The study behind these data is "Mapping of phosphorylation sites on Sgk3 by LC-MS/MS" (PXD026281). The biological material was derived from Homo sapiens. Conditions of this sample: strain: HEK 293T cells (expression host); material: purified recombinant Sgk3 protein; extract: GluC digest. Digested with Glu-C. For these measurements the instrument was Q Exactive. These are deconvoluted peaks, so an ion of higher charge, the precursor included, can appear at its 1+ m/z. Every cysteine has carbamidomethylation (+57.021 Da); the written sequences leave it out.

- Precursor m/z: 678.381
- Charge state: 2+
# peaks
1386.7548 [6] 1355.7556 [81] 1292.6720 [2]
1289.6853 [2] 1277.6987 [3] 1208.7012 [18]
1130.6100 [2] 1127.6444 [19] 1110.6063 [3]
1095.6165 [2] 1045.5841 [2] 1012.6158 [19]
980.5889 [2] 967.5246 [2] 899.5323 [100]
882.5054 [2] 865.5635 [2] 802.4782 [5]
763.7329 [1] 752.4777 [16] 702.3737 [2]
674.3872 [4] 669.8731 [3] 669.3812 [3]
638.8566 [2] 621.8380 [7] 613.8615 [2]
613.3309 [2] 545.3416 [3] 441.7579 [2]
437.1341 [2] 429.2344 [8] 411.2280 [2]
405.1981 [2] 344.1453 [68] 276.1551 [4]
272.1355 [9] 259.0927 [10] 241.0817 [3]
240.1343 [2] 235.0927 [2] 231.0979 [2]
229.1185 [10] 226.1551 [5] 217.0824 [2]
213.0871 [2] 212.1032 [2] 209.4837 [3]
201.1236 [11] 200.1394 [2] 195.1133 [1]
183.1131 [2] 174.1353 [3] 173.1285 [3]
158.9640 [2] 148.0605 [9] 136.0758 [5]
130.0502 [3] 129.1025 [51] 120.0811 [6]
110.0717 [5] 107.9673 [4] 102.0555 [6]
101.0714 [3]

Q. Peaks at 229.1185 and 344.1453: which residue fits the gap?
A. The observed gap, 115.0268, agrees with the residue mass of aspartate (D), 115.0269.

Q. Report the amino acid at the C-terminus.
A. Glutamate, i.e. E.

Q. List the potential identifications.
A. LDDLPKERLKE (99%)

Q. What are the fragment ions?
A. 148.0605 = y1 | 276.1551 = y2 | 545.3416 = y4 | 674.3872 = y5 | 802.4782 = y6 | 899.5323 = y7 | 1012.6158 = y8 | 1127.6444 = y9 | 621.8380 = y10^2 | 229.1185 = b2 | 344.1453 = b3 | 967.5246 = b8 | 1208.7012 = b10 | 130.0502 = y1-18 | 882.5054 = y7-17 | 441.7579 = y7-17^2 | 1110.6063 = y9-17 | 613.3309 = y10-17^2 | 201.1236 = a2 | 669.3812 = precursor-18^2 | 669.8731 = precursor-17^2 | 1355.7556 = precursor | 226.1551 = int PK | 752.4777 = int PKERLK | 102.0555 = Imm-E